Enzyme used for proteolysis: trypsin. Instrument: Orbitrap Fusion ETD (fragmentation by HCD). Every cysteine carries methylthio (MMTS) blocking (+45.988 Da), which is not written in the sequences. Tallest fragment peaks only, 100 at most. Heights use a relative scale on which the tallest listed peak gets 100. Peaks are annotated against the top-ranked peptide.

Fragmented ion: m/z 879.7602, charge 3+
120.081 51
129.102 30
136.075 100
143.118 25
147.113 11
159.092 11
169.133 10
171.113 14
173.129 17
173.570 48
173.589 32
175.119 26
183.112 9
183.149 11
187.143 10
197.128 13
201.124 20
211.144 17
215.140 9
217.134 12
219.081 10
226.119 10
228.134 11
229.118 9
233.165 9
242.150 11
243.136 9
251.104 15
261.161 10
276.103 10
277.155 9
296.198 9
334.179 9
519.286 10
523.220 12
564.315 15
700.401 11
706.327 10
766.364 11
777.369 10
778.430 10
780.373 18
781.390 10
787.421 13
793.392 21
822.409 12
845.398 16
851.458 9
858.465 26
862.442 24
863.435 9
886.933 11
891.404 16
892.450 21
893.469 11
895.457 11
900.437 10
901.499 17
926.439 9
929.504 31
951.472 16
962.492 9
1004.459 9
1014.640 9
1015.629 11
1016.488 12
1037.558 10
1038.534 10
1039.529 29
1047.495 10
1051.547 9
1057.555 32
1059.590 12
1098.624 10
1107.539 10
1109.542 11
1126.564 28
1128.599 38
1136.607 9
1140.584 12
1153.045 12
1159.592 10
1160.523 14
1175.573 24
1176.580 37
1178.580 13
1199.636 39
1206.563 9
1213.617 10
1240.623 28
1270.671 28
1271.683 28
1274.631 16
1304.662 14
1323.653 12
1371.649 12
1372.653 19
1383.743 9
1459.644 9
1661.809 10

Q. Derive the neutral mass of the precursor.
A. A neutral mass of 2636.259 Da follows from (m/z − 1.00728) × 3.

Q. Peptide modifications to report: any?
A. The answer is no.

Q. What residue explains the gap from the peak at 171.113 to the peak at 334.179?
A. The spacing comes out at 163.066. That corresponds to tyrosine (Y), residue mass 163.063.

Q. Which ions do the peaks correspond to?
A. y1 = 175.119; y5 = 700.401; y6 = 787.421; y7 = 858.465; y8 = 929.504; y9 = 1057.555; y10 = 1128.599; y11 = 1199.636; y12 = 1270.671; y13 = 1383.743; y17++ = 951.472; b2 = 171.113; b3 = 334.179; y9-H2O = 1039.529; y15-NH3++ = 822.409; a2 = 143.118; immonium F = 120.081; immonium Y = 136.075; y12 13C = 1271.683

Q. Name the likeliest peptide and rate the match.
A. GLYSDAELQQCLAAAQAASQHIFR - almost certain, 99%